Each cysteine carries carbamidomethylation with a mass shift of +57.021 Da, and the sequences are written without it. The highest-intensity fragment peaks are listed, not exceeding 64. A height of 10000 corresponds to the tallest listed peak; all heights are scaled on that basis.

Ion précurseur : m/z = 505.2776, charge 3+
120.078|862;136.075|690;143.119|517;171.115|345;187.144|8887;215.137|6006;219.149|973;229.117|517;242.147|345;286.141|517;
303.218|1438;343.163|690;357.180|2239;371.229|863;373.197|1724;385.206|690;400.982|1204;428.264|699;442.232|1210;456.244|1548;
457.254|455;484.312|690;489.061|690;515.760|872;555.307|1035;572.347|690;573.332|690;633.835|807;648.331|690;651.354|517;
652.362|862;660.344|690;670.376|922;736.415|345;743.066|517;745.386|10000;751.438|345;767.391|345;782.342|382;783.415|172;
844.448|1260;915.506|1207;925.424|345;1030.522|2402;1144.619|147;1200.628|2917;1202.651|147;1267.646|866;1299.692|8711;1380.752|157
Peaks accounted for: 745.39 = y6, 187.14 = a2, 1299.69 = y12, 215.14 = b2, 1200.63 = y11, 1030.52 = y9, 373.20 = y6++, 303.22 = y2, 844.45 = y7, 915.51 = y8, 670.38 = b7, 515.76 = y9++, 371.23 = b4, 652.36 = b7-H2O, 385.21 = int VGID, 484.31 = b5, 648.33 = y5, 229.12 = int ID, 286.14 = int GID, 751.44 = b8-H2O
Rank 1: TLVGIDAVPETDKR
Reliability: near certain
Modifications: none; Theoretical neutral mass: 1512.8148 Da; Error: -2.5 ppm; Share of listed intensity explained: 72%; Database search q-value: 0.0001; Observed mass: 1512.811 Da; Stretches of unproven order: T1-L2, E10-D12, K13-R14

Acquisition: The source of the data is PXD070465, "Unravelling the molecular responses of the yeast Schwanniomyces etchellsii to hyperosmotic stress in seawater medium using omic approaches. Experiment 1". Sample conditions: organism: Schwanniomyces etchellsii; strain: CECT 11406; material: yeast cells. Protein cleavage by trypsin. Spectra from TripleTOF 6600+.